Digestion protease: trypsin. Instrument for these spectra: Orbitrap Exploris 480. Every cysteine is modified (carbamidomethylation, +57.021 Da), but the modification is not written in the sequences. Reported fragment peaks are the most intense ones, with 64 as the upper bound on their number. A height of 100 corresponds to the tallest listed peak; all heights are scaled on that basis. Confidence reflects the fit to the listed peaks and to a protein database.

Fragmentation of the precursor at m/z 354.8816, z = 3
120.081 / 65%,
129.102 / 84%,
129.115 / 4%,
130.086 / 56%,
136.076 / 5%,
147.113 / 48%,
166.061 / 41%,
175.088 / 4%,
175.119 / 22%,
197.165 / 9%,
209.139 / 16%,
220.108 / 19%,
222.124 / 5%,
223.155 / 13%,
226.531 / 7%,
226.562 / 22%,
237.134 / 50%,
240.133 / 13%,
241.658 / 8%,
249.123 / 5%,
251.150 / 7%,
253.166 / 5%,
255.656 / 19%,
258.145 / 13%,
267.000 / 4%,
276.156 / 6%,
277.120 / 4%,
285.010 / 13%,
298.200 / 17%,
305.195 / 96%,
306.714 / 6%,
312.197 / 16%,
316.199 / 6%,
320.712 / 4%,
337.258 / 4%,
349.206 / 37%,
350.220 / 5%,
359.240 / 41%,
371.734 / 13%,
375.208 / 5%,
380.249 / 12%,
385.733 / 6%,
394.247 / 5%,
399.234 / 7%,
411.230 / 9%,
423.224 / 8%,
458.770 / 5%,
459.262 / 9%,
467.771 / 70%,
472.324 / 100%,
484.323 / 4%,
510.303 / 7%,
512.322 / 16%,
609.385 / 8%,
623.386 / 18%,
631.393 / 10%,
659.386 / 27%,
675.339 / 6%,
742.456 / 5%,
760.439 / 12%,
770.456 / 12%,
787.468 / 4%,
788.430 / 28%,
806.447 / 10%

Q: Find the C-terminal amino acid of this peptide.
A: Lysine (K).

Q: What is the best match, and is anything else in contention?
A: KIRELFEK, 99%

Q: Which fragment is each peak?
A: 147.113 = y1 | 276.156 = y2 | 423.224 = y3 | 411.230 = y6(2+) | 467.771 = y7(2+) | 320.712 = b5(2+) | 394.247 = b6(2+) | 458.770 = b7(2+) | 129.102 = y1-H2O | 130.086 = y1-NH3 | 258.145 = y2-H2O | 459.262 = y7-NH3(2+) | 510.303 = b4-NH3 | 255.656 = b4-NH3(2+) | 623.386 = b5-NH3 | 312.197 = b5-NH3(2+) | 770.456 = b6-NH3 | 385.733 = b6-NH3(2+) | 349.206 = precursor-NH3(3+) | 399.234 = internal IRE | 512.322 = internal IREL | 120.081 = immonium F | 129.115 = immonium R

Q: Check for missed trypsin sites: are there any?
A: No cut occurred after K1 and R3, so the count is 2.

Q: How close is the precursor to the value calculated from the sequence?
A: The expected m/z is 354.8817, making the error -0.3 ppm.